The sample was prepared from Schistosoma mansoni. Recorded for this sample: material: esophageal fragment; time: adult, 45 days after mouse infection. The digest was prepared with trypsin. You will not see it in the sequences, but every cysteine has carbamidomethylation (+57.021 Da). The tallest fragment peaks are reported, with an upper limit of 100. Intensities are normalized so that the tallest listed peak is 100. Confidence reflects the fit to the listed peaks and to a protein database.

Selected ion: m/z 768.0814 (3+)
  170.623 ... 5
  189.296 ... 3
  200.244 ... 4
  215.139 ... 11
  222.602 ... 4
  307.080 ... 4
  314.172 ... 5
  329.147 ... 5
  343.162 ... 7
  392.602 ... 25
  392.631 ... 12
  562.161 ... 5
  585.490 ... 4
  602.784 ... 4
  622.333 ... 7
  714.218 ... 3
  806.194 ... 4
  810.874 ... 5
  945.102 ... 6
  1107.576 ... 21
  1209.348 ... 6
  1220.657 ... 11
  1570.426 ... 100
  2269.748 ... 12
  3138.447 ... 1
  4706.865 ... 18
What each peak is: y5 = 622.333, y9 = 1107.576, y10 +L = 1220.657, b3 +ELA = 314.172, a2 = 215.139
Ranking:
* ELAVNDLLDVLDELKNYVAR - 60%
* something else - 40%
Neutral mass: 2301.222 Da